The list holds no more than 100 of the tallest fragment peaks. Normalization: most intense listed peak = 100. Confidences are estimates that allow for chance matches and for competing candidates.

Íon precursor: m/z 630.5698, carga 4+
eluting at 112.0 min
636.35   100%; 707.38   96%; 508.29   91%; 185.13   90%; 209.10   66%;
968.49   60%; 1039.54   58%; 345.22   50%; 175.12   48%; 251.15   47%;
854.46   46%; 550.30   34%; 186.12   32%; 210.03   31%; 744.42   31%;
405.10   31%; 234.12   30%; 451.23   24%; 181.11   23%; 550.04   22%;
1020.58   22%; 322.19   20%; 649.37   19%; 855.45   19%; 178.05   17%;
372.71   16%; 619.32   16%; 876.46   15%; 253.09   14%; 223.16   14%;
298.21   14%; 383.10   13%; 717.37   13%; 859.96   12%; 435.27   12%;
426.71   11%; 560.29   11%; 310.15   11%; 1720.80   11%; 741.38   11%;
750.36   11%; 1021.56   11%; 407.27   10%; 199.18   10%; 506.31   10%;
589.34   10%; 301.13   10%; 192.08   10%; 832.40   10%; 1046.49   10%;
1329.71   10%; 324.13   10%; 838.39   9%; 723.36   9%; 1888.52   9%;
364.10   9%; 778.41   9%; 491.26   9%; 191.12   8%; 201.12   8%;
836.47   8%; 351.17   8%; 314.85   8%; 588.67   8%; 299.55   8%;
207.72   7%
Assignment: ALLHATHLYHDAHANFAQYGLR, probability 90%
Modified residues: none | Matched intensity: 64% | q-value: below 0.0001 | Source protein: Dihydrolipoyl dehydrogenase (LtaPh_3235200, A0A640KRD1) | Protein positions: 60-81 | Precursor neutral mass: 2518.250 Da | Stretches of unproven order: A1-L2, T6-H7, L8-Y9, H10-H13, G20-L21
Annotation:
m/z 175.12: y1 +R
m/z 345.22: y3 +GL
m/z 508.29: y4 +Y
m/z 636.35: y5 +Q
m/z 707.38: y6 +A
m/z 854.46: y7 +F
m/z 968.49: y8 +N
m/z 1039.54: y9 +A
m/z 750.36: y13^2+
m/z 185.13: b2 +AL
m/z 298.21: b3 +L
m/z 435.27: b4 +H
m/z 506.31: b5 +A
m/z 744.42: b7 +TH
m/z 372.71: b7^2+
m/z 491.26: y4-NH3
m/z 619.32: y5-NH3
m/z 589.34: b6-H2O
m/z 181.11: internal HA-CO
m/z 209.10: internal HA
m/z 223.16: internal LH-CO
m/z 251.15: internal LH
m/z 253.09: internal HD
m/z 301.13: internal YH
m/z 310.15: internal HAT
m/z 322.19: internal LHA
m/z 324.13: internal HDA

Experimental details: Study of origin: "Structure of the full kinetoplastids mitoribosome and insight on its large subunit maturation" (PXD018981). Organisms in this study: Leishmania tarentolae and Trypanosoma cruzi cruzi. The protease here was trypsin. Spectra were acquired on Q Exactive.